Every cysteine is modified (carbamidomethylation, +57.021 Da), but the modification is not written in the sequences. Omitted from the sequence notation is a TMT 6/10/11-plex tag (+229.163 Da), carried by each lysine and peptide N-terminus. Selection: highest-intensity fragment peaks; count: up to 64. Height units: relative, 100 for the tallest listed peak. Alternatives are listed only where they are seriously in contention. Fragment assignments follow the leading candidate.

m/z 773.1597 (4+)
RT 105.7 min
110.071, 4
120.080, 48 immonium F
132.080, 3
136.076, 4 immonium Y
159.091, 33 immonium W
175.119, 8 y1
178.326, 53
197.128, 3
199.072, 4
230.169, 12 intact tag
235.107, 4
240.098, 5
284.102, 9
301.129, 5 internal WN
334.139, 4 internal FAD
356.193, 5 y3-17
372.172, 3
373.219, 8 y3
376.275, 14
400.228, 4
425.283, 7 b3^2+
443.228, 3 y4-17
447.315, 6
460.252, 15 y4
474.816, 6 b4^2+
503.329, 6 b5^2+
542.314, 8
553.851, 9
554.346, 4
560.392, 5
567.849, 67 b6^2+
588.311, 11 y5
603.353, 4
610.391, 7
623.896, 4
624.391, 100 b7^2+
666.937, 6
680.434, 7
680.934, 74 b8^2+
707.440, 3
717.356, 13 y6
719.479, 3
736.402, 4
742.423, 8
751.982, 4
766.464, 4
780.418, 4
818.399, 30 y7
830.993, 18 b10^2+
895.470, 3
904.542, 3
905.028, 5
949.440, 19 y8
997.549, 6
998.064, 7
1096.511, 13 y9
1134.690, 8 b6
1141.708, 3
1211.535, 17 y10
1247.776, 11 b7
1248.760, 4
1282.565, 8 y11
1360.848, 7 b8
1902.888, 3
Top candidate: KYVVGELIWNFADFMTEQSPTR [almost certain, 99%]
PTMs: only the fixed ones; Elemental formula: C137[13C]8H219N31[15N]2O39S; Theoretical neutral mass: 3088.6098 Da; Explained intensity: 71%; Cleavages seen: 17 of 21; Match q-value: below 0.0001; Source protein: Beta-glucuronidase (GUSB, P08236)

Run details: Sample origin: Homo sapiens. Sample conditions: material: cultured cells. enzyme=trypsin. Acquired on Orbitrap Fusion Lumos with HCD.